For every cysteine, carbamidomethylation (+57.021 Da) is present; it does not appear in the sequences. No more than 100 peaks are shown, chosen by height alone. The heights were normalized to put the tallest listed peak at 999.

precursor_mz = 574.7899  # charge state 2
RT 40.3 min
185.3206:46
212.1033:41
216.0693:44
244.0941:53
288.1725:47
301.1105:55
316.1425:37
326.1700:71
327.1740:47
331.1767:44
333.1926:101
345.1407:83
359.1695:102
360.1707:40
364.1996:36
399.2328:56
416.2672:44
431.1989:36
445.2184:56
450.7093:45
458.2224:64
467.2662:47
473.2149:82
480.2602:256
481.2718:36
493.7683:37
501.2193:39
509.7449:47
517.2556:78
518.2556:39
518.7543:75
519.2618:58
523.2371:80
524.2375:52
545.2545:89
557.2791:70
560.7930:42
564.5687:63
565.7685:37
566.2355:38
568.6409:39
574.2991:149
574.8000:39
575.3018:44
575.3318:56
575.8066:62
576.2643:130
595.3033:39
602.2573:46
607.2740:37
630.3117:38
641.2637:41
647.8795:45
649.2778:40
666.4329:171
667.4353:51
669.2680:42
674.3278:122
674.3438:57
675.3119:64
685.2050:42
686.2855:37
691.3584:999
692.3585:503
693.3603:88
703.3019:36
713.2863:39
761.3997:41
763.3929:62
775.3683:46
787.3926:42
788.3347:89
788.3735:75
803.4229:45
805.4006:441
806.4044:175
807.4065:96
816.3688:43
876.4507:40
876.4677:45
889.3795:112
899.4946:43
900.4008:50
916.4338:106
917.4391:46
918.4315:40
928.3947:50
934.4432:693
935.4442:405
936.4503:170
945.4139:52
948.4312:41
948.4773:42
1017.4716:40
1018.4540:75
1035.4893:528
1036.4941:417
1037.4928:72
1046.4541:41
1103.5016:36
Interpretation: ITENPNFWK - 99%
Modified residues: none; Elemental formula: C54H77N13O15; Calculated mass: 1147.5662 Da; Error: -0.8 ppm; Explained intensity: 62%; Order not fixed by the main ion series: P5-N6, W8-K9
Labelled peaks:
691.3584	y5
934.4432	y7
1035.4893	y8
692.3585	y5 isotope
805.4006	y6
1036.4941	y8 isotope
935.4442	y7 isotope
480.2602	y3
806.4044	y6 isotope
936.4503	y7 2nd isotope
674.3278	y5-NH3
916.4338	y7-H2O
359.1695	int(PNF)
333.1926	y2
807.4065	y6 2nd isotope
545.2545	int(PNFW)
693.3603	y5 2nd isotope
345.1407	int(TEN)
473.2149	int(NPNF)
1018.4540	y8-NH3
788.3735	y6-NH3
1037.4928	y8 2nd isotope
326.1700	b3-H2O
458.2224	b4
244.0941	int(EN)
917.4391	y7-H2O isotope
212.1033	int(NP)
360.1707	int(PNF) isotope
1017.4716	y8-H2O

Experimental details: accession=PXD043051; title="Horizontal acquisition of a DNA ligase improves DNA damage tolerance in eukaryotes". In terms of species, the sample is from Adineta vaga. Conditions of this sample: material: whole animal soluble protein extract. The digest was prepared with trypsin. Note that the instrument was timsTOF Pro.